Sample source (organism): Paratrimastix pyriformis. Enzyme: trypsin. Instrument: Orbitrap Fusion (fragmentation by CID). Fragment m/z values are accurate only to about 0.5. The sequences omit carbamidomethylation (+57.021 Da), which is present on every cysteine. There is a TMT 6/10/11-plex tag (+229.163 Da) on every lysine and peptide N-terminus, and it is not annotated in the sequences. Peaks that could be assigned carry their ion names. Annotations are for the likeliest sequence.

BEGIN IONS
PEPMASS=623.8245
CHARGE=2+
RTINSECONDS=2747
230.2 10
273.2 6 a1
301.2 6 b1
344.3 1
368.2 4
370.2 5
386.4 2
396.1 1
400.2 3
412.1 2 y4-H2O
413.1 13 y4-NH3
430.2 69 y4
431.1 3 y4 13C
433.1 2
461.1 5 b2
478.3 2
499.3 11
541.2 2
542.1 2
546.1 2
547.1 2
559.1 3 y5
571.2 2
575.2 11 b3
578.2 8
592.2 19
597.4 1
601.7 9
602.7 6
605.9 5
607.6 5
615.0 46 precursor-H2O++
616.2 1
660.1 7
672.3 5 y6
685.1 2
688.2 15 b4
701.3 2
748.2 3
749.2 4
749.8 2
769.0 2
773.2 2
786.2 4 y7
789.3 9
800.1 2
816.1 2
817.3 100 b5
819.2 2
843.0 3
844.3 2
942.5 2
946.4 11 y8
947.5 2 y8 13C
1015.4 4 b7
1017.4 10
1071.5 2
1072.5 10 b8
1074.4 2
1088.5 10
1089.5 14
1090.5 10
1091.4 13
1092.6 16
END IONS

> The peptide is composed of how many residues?
9 amino acid residues.

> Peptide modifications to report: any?
No modifications to list.

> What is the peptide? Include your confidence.
ACNIEPTGR
How sure: 0.99